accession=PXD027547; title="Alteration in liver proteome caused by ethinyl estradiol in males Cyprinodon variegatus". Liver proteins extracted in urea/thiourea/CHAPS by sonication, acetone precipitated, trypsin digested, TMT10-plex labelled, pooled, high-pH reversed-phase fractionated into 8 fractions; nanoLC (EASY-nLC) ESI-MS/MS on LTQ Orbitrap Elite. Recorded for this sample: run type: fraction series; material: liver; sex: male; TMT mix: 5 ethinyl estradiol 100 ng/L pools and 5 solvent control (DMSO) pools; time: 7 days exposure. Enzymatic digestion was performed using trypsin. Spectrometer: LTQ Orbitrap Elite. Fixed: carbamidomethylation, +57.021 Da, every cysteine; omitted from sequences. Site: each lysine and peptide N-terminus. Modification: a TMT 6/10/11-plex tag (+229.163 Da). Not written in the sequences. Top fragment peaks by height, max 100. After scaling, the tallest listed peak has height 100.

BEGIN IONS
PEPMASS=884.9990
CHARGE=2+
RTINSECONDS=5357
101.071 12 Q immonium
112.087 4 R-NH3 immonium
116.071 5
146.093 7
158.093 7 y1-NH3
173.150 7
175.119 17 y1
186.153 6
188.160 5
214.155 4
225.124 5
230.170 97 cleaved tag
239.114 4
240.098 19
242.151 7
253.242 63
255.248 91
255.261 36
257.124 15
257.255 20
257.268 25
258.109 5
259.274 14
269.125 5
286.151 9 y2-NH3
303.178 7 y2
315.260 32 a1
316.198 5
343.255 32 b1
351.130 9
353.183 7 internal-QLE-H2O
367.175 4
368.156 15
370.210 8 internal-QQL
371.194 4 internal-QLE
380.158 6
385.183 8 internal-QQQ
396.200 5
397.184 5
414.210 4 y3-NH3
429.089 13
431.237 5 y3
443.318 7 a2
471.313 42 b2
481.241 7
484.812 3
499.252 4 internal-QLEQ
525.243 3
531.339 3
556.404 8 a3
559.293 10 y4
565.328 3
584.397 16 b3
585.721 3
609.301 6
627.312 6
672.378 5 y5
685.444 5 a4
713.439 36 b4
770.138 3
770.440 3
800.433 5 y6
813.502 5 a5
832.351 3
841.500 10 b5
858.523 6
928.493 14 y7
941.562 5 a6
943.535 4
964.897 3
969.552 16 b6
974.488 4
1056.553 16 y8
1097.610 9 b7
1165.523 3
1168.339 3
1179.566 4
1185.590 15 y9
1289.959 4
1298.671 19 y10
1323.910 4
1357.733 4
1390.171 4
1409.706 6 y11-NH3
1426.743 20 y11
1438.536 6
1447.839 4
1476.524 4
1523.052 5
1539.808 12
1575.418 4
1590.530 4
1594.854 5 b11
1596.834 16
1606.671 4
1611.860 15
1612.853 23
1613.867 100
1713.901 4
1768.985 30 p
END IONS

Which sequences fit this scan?
LQLEQQQLQQQR (prob. 99%)

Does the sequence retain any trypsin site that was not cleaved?
Missed sites: 0.

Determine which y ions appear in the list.
y1, y2, y3, y4, y5, y6, y7, y8, y9, y10 and y11.